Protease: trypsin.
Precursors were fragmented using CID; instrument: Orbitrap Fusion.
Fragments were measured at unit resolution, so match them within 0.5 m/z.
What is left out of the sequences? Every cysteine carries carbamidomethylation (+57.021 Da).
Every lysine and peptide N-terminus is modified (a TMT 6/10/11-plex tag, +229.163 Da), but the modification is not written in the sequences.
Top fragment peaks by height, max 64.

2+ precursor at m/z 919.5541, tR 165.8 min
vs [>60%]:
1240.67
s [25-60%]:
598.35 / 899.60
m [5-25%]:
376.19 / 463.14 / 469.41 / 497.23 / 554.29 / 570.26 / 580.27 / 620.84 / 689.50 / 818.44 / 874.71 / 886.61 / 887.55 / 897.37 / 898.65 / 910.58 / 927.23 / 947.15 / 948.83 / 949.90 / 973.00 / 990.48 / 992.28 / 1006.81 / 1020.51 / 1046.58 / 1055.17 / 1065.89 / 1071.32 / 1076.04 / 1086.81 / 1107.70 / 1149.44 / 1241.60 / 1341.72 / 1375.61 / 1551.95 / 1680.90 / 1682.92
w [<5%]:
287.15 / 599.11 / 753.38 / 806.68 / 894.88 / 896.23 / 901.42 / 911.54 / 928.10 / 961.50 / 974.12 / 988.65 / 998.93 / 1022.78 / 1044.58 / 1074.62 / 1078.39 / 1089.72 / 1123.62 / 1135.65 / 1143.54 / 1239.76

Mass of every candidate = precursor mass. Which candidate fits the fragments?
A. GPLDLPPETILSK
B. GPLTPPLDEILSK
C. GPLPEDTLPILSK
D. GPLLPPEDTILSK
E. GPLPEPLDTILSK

B.

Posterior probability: 0.99
Matched peaks: y1 = 376.19; y2 = 463.14; y4 = 689.50; y5 = 818.44; y7 = 1046.58; y8 = 1143.54; y9 = 1240.67; y9^2 = 620.84; y10 = 1341.72; y12 = 1551.95; b1 = 287.15; b3 = 497.23; b4 = 598.35; b8 = 1020.51; b9 = 1149.44; b11 = 1375.61; b4-H2O = 580.27; a3 = 469.41; a4 = 570.26; prec-H2O^2 = 910.58; y9 M+1 = 1241.60